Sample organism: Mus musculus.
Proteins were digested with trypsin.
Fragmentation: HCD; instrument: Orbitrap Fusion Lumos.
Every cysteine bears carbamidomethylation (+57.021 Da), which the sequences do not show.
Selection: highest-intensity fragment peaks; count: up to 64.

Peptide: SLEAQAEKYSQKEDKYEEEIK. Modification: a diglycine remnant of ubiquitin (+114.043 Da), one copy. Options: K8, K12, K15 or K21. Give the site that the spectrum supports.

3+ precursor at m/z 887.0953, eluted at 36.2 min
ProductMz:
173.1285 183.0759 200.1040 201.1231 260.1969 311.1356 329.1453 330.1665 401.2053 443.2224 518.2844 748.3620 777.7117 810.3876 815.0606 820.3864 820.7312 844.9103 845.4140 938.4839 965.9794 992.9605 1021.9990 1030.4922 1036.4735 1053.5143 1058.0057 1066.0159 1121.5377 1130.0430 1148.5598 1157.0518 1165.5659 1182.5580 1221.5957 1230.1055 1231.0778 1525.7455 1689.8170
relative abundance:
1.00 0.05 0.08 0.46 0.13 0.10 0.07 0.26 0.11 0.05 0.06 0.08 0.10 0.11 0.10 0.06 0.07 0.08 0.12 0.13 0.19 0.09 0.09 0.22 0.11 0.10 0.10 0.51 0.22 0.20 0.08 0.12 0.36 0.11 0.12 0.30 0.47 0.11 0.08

K8 is the modified position, so the peptide reads SLEAQAEK(gg)YSQKEDKYEEEIK. Checked against y13++ at 844.9103, b10 at 1221.5957 and y12 at 1525.7455: K8 fits, no fit for K12. Localization to K8 is in line with y7 at 938.4839, b10 at 1221.5957 and y12 at 1525.7455; localization to K15 is not. Supporting ion data: y2 at 260.1969, y7 at 938.4839 and b10 at 1221.5957. Fit: K8, not K21.

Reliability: highly likely, 95%
Identified fragments:
173.1285,a2
200.1040,int. AQ
201.1231,b2
260.1969,y2
311.1356,int. EAQ-H2O
329.1453,int. EAQ
330.1665,b3
401.2053,b4
518.2844,y4
810.3876,y6
844.9103,y13++
845.4140,y13++ isotope
938.4839,y7
965.9794,y14++
1021.9990,y15-NH3++
1030.4922,y15++
1036.4735,y8-NH3
1053.5143,y8
1066.0159,y16++
1121.5377,y17-NH3++
1130.0430,y17++
1157.0518,y18-NH3++
1165.5659,y18++
1182.5580,y9
1221.5957,b10
1230.1055,y19++
1525.7455,y12